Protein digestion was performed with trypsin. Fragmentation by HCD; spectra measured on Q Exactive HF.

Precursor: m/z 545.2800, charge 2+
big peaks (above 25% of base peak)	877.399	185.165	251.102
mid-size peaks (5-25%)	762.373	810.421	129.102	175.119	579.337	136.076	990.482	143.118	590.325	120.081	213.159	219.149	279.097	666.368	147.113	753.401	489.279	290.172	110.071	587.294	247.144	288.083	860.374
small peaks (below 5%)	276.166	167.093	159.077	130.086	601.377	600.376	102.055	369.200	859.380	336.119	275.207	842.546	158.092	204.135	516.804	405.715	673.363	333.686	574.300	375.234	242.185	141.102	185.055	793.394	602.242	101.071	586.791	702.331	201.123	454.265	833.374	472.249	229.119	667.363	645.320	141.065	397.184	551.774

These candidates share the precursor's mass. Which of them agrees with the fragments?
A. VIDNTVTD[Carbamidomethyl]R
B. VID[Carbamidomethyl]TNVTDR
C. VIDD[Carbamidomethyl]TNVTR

C fits best. Looking at matched b and y ions, we get 5 for A, 4 for B and 9 for C.

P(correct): 90%
Labelled peaks: 175.12 (y1 +R); 276.17 (y2 +T); 375.23 (y3 +V); 489.28 (y4 +N); 590.33 (y5 +T); 762.37 (y6 +D[Carbamidomethyl]); 877.40 (y7 +D); 990.48 (y8 +I); 213.16 (b2 +VI); 158.09 (y1-NH3); 472.25 (y4-NH3); 860.37 (y7-NH3); 185.17 (a2); 201.12 (int(VT)); 229.12 (int(ID)); 288.08 (int(DD[Carbamidomethyl]))